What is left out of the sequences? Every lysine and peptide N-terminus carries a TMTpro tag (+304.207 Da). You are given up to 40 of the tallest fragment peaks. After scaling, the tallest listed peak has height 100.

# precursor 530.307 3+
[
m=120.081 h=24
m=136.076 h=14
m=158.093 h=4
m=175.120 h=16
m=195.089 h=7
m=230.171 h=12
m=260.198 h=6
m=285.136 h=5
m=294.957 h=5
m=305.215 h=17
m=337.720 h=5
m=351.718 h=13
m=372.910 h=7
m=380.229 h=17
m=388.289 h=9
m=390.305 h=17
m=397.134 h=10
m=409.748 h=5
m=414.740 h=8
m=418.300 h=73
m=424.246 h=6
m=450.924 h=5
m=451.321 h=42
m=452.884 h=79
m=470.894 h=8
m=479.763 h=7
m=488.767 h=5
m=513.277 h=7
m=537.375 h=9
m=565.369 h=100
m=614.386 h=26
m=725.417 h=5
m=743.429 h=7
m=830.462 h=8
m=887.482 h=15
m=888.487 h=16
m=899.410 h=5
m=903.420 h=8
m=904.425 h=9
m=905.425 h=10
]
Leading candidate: IFHGSEYK
Probability: 99%
Calculated mass: 1587.8906 Da | Share of listed intensity explained: 65% | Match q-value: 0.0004 | Source protein: Zinc finger FYVE domain-containing protein (Zfyve9, A2A8R0) | Location: 1268-1275 | Protein's organism: Mus musculus | Neutral mass: 1587.899 Da | Order taken from the database: none
Assignments:
* 120.081 = imm F
* 136.076 = imm Y
* 195.089 = int(HG)
* 285.136 = int(FH)
* 305.215 = tag ion
* 351.718 = b3(2+)
* 380.229 = b4(2+)
* 390.305 = a1
* 414.740 = b5-H2O(2+)
* 418.300 = b1
* 451.321 = y1
* 537.375 = a2
* 565.369 = b2
* 614.386 = y2
* 725.417 = y3-H2O
* 743.429 = y3
* 830.462 = y4
* 887.482 = y5
* 888.487 = y5+i

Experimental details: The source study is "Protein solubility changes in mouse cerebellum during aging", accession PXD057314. Organism(s): Mus musculus. The sample: run type: fraction series; material: cerebellum; fraction: 20. Protease used: trypsin. The instrument in this experiment was Orbitrap Exploris 480; ions were fragmented by HCD.